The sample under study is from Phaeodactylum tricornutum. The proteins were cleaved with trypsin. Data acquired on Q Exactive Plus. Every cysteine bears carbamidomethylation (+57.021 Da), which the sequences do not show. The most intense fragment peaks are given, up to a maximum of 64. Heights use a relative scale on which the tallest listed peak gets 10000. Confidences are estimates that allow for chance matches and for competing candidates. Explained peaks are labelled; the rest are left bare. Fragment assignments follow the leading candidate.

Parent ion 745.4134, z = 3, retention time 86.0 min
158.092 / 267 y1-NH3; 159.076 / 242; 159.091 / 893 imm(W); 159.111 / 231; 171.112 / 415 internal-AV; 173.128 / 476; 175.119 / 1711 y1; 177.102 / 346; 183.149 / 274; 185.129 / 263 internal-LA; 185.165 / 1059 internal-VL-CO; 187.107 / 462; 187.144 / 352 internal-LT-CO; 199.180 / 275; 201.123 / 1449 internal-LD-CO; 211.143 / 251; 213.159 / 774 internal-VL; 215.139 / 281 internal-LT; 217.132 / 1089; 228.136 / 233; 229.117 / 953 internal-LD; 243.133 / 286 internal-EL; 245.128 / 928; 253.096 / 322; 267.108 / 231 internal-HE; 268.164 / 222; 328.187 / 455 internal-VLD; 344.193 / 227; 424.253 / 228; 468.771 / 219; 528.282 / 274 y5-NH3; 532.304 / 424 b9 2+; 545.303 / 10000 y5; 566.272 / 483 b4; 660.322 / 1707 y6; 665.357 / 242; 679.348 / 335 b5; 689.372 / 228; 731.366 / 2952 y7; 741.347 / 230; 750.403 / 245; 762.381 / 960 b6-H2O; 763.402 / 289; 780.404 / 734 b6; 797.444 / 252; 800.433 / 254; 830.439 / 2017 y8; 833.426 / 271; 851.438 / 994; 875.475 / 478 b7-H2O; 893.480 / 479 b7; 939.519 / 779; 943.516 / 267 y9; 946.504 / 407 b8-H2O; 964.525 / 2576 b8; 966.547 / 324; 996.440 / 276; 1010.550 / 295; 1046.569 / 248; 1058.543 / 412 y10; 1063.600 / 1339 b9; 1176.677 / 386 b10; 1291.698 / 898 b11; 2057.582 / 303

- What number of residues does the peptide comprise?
  Its length is 20 residues.

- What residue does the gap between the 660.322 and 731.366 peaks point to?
  Difference 71.044, in line with alanine (A) (residue mass 71.037).

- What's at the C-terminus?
  R, arginine.

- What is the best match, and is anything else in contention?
  LWHELTLAVLDLVADPTTAR
Assignment confidence: confident
Close rivals: nothing close

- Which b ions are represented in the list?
  b4, b5, b6, b7, b8, b9, b10 and b11.

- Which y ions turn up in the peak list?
  y1, y5, y6, y7, y8, y9 and y10.

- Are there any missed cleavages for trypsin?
  Missed sites: 0.